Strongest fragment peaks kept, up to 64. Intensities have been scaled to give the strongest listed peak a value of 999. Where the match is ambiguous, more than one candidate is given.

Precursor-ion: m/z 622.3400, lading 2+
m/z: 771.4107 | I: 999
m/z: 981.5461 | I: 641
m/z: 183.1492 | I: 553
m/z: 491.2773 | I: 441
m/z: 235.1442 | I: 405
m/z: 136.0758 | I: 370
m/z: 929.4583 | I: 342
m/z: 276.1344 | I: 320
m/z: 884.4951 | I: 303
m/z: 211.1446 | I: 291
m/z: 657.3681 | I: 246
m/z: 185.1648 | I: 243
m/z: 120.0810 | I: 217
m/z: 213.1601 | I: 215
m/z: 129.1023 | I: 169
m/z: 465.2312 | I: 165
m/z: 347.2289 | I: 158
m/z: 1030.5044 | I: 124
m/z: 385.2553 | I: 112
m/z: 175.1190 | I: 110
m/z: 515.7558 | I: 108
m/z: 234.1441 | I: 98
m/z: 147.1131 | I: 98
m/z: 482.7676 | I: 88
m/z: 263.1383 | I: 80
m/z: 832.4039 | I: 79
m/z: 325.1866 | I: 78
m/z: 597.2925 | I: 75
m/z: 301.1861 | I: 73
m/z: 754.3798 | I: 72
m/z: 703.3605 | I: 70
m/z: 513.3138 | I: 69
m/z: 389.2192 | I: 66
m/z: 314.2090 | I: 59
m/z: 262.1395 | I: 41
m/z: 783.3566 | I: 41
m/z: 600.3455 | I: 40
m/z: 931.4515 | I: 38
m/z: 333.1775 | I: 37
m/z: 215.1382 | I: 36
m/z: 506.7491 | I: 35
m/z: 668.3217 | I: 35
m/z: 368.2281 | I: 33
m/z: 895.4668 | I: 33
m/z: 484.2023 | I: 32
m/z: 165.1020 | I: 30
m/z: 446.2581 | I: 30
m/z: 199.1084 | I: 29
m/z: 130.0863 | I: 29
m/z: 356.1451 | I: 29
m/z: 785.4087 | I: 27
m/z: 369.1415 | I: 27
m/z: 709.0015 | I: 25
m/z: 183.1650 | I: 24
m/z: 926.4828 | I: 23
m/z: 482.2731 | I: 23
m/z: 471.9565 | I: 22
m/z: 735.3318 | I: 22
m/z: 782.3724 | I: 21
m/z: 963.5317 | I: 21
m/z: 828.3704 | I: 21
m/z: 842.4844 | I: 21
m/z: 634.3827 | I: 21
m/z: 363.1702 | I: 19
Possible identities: {"YVPLNGSQPIR": "90%"}
Mass error: -5.3 ppm
Backbone bonds with an ion: 8 of 10
Organism: Homo sapiens
Explained peaks:
m/z: 771.4107 | I: 999 <y7>
m/z: 981.5461 | I: 641 <y9>
m/z: 183.1492 | I: 553 <internal PL-CO>
m/z: 491.2773 | I: 441 <y9++>
m/z: 235.1442 | I: 405 <a2>
m/z: 136.0758 | I: 370 <Y immonium>
m/z: 929.4583 | I: 342 <unassigned>
m/z: 276.1344 | I: 320 <unassigned>
m/z: 884.4951 | I: 303 <y8>
m/z: 211.1446 | I: 291 <internal PL>
m/z: 657.3681 | I: 246 <y6>
m/z: 185.1648 | I: 243 <unassigned>
m/z: 120.0810 | I: 217 <unassigned>
m/z: 213.1601 | I: 215 <unassigned>
m/z: 129.1023 | I: 169 <unassigned>
m/z: 465.2312 | I: 165 <unassigned>
m/z: 347.2289 | I: 158 <unassigned>
m/z: 1030.5044 | I: 124 <unassigned>
m/z: 385.2553 | I: 112 <y3>
m/z: 175.1190 | I: 110 <y1>
m/z: 515.7558 | I: 108 <unassigned>
m/z: 234.1441 | I: 98 <unassigned>
m/z: 147.1131 | I: 98 <unassigned>
m/z: 482.7676 | I: 88 <y9-NH3++>
m/z: 263.1383 | I: 80 <b2>
m/z: 832.4039 | I: 79 <unassigned>
m/z: 325.1866 | I: 78 <internal PLN>
m/z: 597.2925 | I: 75 <unassigned>
m/z: 301.1861 | I: 73 <unassigned>
m/z: 754.3798 | I: 72 <y7-NH3>
m/z: 703.3605 | I: 70 <unassigned>
m/z: 513.3138 | I: 69 <y4>
m/z: 389.2192 | I: 66 <unassigned>
m/z: 314.2090 | I: 59 <unassigned>
m/z: 262.1395 | I: 41 <unassigned>
m/z: 783.3566 | I: 41 <unassigned>
m/z: 600.3455 | I: 40 <y5>
m/z: 931.4515 | I: 38 <unassigned>
m/z: 333.1775 | I: 37 <unassigned>
m/z: 215.1382 | I: 36 <unassigned>
m/z: 506.7491 | I: 35 <unassigned>
m/z: 668.3217 | I: 35 <unassigned>
m/z: 368.2281 | I: 33 <y3-NH3>
m/z: 895.4668 | I: 33 <unassigned>
m/z: 484.2023 | I: 32 <unassigned>
m/z: 165.1020 | I: 30 <unassigned>
m/z: 446.2581 | I: 30 <unassigned>
m/z: 199.1084 | I: 29 <unassigned>
m/z: 130.0863 | I: 29 <unassigned>
m/z: 356.1451 | I: 29 <unassigned>
m/z: 785.4087 | I: 27 <unassigned>
m/z: 369.1415 | I: 27 <unassigned>
m/z: 709.0015 | I: 25 <unassigned>
m/z: 183.1650 | I: 24 <unassigned>
m/z: 926.4828 | I: 23 <unassigned>
m/z: 482.2731 | I: 23 <y9-H2O++>
m/z: 471.9565 | I: 22 <unassigned>
m/z: 735.3318 | I: 22 <unassigned>
m/z: 782.3724 | I: 21 <unassigned>
m/z: 963.5317 | I: 21 <y9-H2O>
m/z: 828.3704 | I: 21 <unassigned>
m/z: 842.4844 | I: 21 <unassigned>
m/z: 634.3827 | I: 21 <unassigned>
m/z: 363.1702 | I: 19 <unassigned>

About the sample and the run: Sample from Homo sapiens. The experiment used HCD for fragmentation.